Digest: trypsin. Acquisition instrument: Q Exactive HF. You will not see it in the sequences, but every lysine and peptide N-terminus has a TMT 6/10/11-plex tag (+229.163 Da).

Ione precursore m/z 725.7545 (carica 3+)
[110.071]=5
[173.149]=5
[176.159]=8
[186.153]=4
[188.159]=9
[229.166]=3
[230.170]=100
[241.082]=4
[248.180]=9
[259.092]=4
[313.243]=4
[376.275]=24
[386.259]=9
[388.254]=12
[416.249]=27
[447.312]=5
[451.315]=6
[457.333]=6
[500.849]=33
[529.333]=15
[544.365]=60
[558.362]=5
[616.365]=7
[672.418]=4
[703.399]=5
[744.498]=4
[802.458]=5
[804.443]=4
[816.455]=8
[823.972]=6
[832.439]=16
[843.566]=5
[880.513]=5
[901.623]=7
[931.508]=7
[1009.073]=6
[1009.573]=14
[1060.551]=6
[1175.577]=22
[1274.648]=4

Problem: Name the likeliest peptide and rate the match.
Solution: WLSSEVEDVKPAK (confident)

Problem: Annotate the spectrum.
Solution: 230.17 is intact tag, 376.28 is y1, 388.25 is a1, 416.25 is b1, 447.31 is y2, 451.32 is y4++, 457.33 is internal-VK, 500.85 is y5++, 529.33 is b2, 544.37 is y3, 558.36 is y6++, 616.37 is b3, 672.42 is y8++, 703.40 is b4, 804.44 is a5, 816.46 is b10++, 823.97 is y11++, 832.44 is b5, 880.51 is y12++, 901.62 is y4, 931.51 is b6, 1060.55 is b7, 1175.58 is b8, 1274.65 is b9

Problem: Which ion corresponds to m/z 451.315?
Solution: mz=451.315; ion=y4++; description=the last 4 residues (KPAK), charge 2+